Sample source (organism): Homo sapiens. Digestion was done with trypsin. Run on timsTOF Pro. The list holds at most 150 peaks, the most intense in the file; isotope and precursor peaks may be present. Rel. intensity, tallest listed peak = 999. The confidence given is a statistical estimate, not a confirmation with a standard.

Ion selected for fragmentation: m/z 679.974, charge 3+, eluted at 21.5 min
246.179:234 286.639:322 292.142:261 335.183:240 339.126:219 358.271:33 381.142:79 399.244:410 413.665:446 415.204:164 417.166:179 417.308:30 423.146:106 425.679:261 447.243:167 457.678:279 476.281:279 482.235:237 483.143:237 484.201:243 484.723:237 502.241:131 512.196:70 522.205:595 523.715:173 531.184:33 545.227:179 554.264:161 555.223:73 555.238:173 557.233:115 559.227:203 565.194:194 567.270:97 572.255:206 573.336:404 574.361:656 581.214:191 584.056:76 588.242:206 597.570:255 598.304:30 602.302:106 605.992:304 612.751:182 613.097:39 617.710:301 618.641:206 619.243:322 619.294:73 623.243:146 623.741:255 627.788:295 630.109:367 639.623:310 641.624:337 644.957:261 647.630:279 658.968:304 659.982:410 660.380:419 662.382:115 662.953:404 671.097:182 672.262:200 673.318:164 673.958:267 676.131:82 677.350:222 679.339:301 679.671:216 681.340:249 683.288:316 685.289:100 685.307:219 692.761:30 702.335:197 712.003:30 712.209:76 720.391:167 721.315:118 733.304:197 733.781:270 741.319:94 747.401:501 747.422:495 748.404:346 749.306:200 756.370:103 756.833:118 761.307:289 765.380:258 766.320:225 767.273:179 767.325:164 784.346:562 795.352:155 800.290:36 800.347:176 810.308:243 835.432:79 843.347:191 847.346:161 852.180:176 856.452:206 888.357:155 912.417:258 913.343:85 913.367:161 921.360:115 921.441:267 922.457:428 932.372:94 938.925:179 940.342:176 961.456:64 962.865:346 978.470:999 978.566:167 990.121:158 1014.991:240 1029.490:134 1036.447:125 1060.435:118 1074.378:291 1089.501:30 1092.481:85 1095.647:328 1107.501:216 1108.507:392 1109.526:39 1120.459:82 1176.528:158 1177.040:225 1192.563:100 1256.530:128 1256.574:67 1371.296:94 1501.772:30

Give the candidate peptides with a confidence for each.
1. AM(+15.99)HQAQTM(+15.99)EGC(+71.04)SSPMVVK [0.99]

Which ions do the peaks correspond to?
y2 = 246.18 | b3-CH4SO = 292.14 | int. SPMV = 415.20 | b8-NH3^2 = 457.68 | y4 = 476.28 | b4 = 484.20 | b9-NH3^2 = 522.21 | y10^2 = 554.26 | b5 = 555.24 | b10^2 = 559.23 | y5 = 573.34 | b6-CH4SO = 619.29 | y11^2 = 627.79 | y6 = 660.38 | precursor-H2O^3 = 673.96 | b6 = 683.29 | y7 = 747.40 | y7+i = 748.40 | b7-H2O = 766.32 | b7-H2O+i = 767.33 | b7 = 784.35 | b16-NH3^2 = 888.36 | b8-H2O = 913.37 | y8 = 921.44 | y9-NH3 = 961.46 | y9 = 978.47 | b9 = 1060.44 | y10-H2O = 1089.50 | y10 = 1107.50

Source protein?
CUGBP Elav-like family member 1 (CELF1, Q92879), residues 167 to 184.

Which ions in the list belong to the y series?
y2, y4, y5, y6, y7, y8, y9, y10 and y11.